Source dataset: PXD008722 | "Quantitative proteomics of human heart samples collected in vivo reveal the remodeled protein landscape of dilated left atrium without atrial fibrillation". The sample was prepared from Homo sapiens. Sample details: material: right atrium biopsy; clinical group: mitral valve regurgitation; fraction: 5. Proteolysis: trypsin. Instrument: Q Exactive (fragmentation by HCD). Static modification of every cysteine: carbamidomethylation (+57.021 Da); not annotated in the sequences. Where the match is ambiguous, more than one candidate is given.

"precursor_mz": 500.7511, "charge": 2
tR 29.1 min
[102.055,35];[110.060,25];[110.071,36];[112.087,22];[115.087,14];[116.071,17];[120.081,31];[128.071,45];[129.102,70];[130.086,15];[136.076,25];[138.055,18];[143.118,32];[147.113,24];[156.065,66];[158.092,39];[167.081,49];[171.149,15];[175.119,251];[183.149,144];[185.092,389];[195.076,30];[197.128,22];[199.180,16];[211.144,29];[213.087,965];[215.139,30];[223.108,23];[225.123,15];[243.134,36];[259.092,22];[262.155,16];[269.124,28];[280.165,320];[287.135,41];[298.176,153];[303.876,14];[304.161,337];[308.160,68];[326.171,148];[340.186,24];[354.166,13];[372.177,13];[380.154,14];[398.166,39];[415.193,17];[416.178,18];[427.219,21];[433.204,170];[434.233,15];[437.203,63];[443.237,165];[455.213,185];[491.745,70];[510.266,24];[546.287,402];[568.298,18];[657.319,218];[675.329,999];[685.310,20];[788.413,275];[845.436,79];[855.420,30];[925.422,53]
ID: PDEIIEER, probability 0.70; else ELPN[Deamidated]IEER, probability 0.05; else anything else, probability 0.25
The fragments do not clearly separate these candidates.
Fragment assignments (top candidate): b2 at 213.09, y4 at 546.29, a2 at 185.09, y2 at 304.16, y6 at 788.41, y1 at 175.12, b4 at 455.21, y3 at 433.20, parent-H2O++ at 491.75, b4-H2O at 437.20, y2-NH3 at 287.14, y1-NH3 at 158.09, int EI at 243.13, imm E at 102.06, int EI-CO at 215.14, b2-H2O at 195.08, imm R-NH3 at 112.09, int EE at 259.09, a4 at 427.22, b5 at 568.30, y3-NH3 at 416.18, y3-H2O at 415.19, int EI-H2O at 225.12, int IEE-H2O at 354.17, int IEE at 372.18